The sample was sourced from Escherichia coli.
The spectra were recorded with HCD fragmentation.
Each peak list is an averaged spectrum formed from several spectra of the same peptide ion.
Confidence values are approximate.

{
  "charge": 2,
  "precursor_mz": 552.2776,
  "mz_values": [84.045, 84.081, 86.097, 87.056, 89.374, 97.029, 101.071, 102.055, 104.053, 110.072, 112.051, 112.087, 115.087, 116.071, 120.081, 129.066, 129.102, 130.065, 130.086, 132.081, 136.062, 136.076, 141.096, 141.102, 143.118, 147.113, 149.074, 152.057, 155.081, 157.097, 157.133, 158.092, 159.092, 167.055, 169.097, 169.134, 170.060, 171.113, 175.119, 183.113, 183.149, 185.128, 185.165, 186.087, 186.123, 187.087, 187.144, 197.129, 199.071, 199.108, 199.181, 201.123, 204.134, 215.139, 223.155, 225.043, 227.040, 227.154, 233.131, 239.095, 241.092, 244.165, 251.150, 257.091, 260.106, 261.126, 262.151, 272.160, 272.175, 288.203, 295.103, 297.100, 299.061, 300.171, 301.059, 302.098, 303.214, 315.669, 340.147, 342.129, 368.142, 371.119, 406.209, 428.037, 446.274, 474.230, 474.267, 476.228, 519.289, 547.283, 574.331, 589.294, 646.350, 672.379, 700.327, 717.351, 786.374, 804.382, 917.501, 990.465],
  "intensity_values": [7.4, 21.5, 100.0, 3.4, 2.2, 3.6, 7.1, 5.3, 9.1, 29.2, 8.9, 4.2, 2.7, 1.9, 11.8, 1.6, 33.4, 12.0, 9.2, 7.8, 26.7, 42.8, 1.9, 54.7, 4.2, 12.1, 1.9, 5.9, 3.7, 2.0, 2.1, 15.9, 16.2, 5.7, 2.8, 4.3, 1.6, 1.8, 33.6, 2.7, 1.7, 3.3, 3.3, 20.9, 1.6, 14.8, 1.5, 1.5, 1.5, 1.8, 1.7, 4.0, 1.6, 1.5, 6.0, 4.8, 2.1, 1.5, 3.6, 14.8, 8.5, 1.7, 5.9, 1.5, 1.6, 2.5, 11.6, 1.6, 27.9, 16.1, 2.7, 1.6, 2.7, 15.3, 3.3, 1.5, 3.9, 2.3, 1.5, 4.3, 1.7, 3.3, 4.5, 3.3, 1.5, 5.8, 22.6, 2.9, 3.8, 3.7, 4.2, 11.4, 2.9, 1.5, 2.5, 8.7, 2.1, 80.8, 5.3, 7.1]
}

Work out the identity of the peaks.
84.045,immonium E-H2O
86.097,immonium L/I
101.071,immonium Q
102.055,immonium E
112.087,immonium R-NH3
158.092,y1-NH3
159.092,immonium W
175.119,y1
272.175,a2
288.203,y2
300.171,b2
302.098,internal DGE
474.267,y4
589.294,y5
700.327,y6-NH3
717.351,y6
786.374,y7-H2O
804.382,y7
990.465,y8

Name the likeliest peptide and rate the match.
LWSQDGEIR
Conf.: 99%
Close rivals: n/a

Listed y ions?
y1, y2, y4, y5, y6, y7 and y8.

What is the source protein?
Asparagine synthetase B [glutamine-hydrolyzing] (asnB, P22106), residues 181 to 189.

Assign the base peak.
It is immonium L/I at m/z 86.097: the immonium ion of leucine or isoleucine.

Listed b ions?
b2.